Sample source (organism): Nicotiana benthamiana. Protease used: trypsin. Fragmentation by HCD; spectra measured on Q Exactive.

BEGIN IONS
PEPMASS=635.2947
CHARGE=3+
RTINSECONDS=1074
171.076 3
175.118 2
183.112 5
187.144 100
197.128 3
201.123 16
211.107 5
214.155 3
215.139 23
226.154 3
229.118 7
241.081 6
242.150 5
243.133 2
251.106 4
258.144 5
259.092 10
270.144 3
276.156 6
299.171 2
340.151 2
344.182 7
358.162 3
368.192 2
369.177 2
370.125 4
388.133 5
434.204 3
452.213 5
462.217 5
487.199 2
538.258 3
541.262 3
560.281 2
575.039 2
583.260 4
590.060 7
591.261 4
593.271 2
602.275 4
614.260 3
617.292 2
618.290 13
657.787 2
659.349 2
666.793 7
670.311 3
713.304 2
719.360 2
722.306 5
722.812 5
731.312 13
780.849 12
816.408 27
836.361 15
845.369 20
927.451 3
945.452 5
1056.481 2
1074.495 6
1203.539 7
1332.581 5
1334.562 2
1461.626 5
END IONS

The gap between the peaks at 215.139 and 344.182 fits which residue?
Subtraction gives 129.043, which matches the residue mass of glutamate (E) (129.043).

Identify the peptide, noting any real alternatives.
TIEVEEEEEPKEGEEK
Confidence in the match: 99%

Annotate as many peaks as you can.
| m/z | ion |
|---|---|
| 187.144 | a2 |
| 816.408 | y7 |
| 215.139 | b2 |
| 845.369 | y14^2 |
| 201.123 | int. EV-28 |
| 836.361 | y14-18^2 |
| 731.312 | y12^2 |
| 780.849 | y13^2 |
| 259.092 | int. EE |
| 229.118 | int. EV |
| 666.793 | y11^2 |
| 1203.539 | y10 |
| 344.182 | b3 |
| 241.081 | int. EE-18 |
| 1074.495 | y9 |
| 276.156 | y2 |
| 1332.581 | y11 |
| 945.452 | y8 |
| 722.812 | y12-18^2+i |
| 388.133 | int. EEE |
| 258.144 | y2-18 |
| 462.217 | y4 |
| 1461.626 | y12 |
| 722.306 | y12-18^2 |
| 211.107 | int. EV-18 |
| 602.275 | y10^2 |
| 370.125 | int. EEE-18 |
| 591.261 | y5 |
| 358.162 | int. EVE |
| 541.262 | int. PKEGE |
| 226.154 | int. PK |
| 197.128 | b2-18 |
| 1056.481 | y9-18 |
| 657.787 | y11-18^2 |
| 593.271 | y10-18^2 |
| 340.151 | int. EVE-18 |
| 719.360 | y6 |
| 243.133 | int. IE |

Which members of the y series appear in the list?
y2, y4, y5, y6, y7, y8, y9, y10, y11, y12, y13 and y14.

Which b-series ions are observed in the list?
b2 and b3.